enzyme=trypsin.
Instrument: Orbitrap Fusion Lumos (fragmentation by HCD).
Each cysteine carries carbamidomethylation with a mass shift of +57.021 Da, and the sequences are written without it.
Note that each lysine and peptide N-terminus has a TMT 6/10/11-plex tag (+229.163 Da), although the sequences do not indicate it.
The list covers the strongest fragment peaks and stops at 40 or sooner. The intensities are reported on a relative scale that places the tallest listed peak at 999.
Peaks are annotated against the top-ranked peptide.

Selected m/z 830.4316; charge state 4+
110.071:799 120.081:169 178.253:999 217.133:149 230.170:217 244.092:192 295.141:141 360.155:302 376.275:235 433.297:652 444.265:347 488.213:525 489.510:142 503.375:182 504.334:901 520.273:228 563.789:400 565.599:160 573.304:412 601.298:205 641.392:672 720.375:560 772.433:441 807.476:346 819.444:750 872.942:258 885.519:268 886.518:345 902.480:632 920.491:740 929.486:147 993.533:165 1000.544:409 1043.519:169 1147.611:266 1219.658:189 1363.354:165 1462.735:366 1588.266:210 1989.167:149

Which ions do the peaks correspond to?
376.275 is y1+ +K, 433.297 is y2+ +G, 504.334 is y3+ +A, 641.392 is y4+ +H, 772.433 is y5+ +M, 885.519 is y6+ +L, 1000.544 is y7+ +D, 1147.611 is y8+ +F, 444.265 is b2+ +VD, 573.304 is b3+ +E, 720.375 is b4+ +F, 819.444 is b5+ +V, 920.491 is b6+ +T, 872.942 is b13++, 929.486 is b14++ +I, 902.480 is b6-H2O+, 520.273 is b7-H2O++, 563.789 is b8-H2O++, 244.092 is int(DQ), 360.155 is int(PFD), 488.213 is int(PFDQ), 601.298 is int(PFDQI), 110.071 is imm(H), 120.081 is imm(F), 230.170 is tag ion

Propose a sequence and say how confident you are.
VDEFVTHSLPFDQINEAFDLMHAGK
Confidence: 90%